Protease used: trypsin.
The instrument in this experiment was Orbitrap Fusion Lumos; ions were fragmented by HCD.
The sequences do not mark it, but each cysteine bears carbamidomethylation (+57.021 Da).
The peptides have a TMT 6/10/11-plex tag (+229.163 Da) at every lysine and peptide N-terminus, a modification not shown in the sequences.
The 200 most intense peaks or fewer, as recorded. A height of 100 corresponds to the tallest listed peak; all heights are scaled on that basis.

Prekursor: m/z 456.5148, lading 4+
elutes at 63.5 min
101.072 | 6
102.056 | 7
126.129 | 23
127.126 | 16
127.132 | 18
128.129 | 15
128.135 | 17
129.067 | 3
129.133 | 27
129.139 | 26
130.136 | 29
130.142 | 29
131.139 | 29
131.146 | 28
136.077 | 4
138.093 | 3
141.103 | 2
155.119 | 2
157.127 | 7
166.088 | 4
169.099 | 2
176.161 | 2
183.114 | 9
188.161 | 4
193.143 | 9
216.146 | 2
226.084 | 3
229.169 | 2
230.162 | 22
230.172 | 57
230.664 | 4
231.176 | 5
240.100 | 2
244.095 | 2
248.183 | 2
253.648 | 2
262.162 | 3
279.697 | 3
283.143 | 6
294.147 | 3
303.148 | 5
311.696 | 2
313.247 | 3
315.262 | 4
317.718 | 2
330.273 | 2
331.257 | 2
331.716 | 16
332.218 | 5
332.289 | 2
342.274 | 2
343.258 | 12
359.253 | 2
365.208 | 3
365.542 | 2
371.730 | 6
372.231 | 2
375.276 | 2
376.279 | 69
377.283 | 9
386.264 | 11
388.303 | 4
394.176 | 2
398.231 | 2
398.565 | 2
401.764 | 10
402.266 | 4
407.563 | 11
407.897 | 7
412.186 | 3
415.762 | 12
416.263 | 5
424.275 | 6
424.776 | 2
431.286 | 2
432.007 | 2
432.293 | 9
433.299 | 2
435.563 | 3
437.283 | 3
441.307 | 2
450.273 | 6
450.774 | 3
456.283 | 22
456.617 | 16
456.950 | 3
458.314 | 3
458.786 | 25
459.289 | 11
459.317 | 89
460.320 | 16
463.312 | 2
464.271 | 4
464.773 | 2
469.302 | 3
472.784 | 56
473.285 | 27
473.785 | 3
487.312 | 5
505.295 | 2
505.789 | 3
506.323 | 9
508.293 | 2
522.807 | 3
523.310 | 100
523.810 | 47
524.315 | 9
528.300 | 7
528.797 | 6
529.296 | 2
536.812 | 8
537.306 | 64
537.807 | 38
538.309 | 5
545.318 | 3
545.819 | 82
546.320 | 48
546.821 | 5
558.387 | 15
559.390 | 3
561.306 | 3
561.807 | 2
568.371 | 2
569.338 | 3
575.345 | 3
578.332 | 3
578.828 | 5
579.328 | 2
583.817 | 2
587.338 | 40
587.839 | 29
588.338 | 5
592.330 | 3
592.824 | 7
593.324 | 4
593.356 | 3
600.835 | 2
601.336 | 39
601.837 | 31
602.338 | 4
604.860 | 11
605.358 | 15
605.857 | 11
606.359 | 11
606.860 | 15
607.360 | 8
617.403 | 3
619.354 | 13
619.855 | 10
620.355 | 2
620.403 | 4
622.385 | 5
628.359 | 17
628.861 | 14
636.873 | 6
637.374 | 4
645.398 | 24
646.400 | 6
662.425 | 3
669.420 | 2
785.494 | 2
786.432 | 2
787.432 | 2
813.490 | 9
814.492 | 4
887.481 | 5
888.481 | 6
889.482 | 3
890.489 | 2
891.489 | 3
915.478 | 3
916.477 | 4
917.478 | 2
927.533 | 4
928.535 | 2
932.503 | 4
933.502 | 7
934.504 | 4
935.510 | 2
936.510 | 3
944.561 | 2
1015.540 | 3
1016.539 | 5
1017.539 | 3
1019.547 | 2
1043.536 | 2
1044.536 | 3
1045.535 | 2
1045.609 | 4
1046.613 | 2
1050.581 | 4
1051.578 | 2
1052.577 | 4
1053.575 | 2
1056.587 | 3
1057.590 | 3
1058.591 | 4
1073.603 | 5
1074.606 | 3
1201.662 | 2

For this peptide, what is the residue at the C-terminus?
The residue is lysine (K).

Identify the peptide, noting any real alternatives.
LYRPANEQVM[Oxidation]K
Assignment confidence: high

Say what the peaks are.
Q immonium at 101.072, E immonium at 102.056, tag reporter at 126.129, tag reporter at 127.126, tag reporter at 127.132, tag reporter at 128.129, tag reporter at 128.135, tag reporter at 129.133, tag reporter at 129.139, tag reporter at 130.136, tag reporter at 130.142, tag reporter at 131.139, tag reporter at 131.146, Y immonium at 136.077, int(PA-CO) at 141.103, int(PA) at 169.099, int(NE-H2O) at 226.084, y2-CH4SO++ at 230.162, cleaved tag at 230.172, y2-CH4SO++ isotope at 230.664, cleaved tag isotope at 231.176, int(NE) at 244.095, y2-NH3++ at 253.648, y2++ at 262.162, y3-CH4SO++ at 279.697, int(PAN) at 283.143, y3++ at 311.696, a1+ at 315.262, b3++ at 331.716, b3++ isotope at 332.218, b1+ at 343.258, y1-NH3+ at 359.253, b4-NH3++ at 371.730, b4-NH3++ isotope at 372.231, y1+ at 376.279, y1+ isotope at 377.283, int(PANE) at 412.186, b5++ at 415.762, b5++ isotope at 416.263, y2-CH4SO+ at 459.317, y2-CH4SO+ isotope at 460.320, b6-NH3++ at 464.271, b6-NH3++ isotope at 464.773, b6++ at 472.784, b6++ isotope at 473.285, b6++ 2nd isotope at 473.785, b2+ at 506.323, b7-H2O++ at 528.300, b7-H2O++ isotope at 528.797, b7-H2O++ 2nd isotope at 529.296, b7++ at 537.306, b7++ isotope at 537.807, b7++ 2nd isotope at 538.309, y3-CH4SO+ at 558.387, y3-CH4SO+ isotope at 559.390, b8-H2O++ at 592.330, b8-NH3++ at 592.824, b8-NH3++ isotope at 593.324, b8++ at 601.336, b8++ isotope at 601.837, b8++ 2nd isotope at 602.338, y3-NH3+ at 605.358, y3-NH3+ isotope at 606.359, y3-NH3+ 2nd isotope at 607.360, y3+ at 622.385, b3-NH3+ at 645.398, b3-NH3+ isotope at 646.400, b3+ at 662.425, b5-NH3+ at 813.490, b5-NH3+ isotope at 814.492, b6-NH3+ at 927.533, b6-NH3+ isotope at 928.535, b6+ at 944.561, a7+ at 1045.609, a7+ isotope at 1046.613, b7-NH3+ at 1056.587, b7-NH3+ isotope at 1057.590, b7-NH3+ 2nd isotope at 1058.591, b7+ at 1073.603, b7+ isotope at 1074.606, b8+ at 1201.662

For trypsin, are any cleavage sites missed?
Missed sites: 0.

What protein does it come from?
Large ribosomal subunit protein bL20 (rplT, B8FZK2), residues 31 to 41.

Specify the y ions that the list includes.
y1, y2 and y3.

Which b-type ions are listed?
b1, b2, b3, b5, b6, b7 and b8.